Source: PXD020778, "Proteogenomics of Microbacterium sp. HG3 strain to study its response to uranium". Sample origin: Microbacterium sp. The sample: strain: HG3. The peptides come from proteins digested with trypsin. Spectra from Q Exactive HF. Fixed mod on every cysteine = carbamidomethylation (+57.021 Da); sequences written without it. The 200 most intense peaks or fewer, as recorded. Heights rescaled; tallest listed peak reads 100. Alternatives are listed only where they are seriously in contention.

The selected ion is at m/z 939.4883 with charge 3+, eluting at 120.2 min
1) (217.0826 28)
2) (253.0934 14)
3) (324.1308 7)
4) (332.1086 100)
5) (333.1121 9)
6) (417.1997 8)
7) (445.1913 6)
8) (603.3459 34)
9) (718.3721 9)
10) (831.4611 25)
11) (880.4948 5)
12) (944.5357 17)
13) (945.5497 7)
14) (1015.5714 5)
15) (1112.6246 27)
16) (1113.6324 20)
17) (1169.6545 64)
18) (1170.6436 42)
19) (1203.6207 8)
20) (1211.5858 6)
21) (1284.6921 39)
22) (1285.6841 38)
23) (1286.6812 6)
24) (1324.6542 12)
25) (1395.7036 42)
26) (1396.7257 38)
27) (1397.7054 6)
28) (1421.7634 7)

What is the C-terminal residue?
Arginine [R].

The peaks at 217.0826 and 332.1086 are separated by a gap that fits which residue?
The spacing of 115.0260 matches aspartate (D), whose residue mass is 115.0269.

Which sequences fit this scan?
1. SEDLPDAVREVLAHDGPALLDVVTER - 99%

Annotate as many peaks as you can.
603.3459 y5
718.3721 y6
831.4611 y7
944.5357 y8
1015.5714 y9
1112.6246 y10
1169.6545 y11
1284.6921 y12
1421.7634 y13
217.0826 b2
332.1086 b3
445.1913 b4
1211.5858 b11
1324.6542 b12
1395.7036 b13
417.1997 a4
253.0934 int HD
324.1308 int AHD
333.1121 b3 isotope
1113.6324 y10 isotope

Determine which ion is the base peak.
Peak at m/z 332.1086, assigned b3: the first 3 residues (SED), charge 1+.

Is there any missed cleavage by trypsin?
The chain stayed uncut after R9, which makes 1.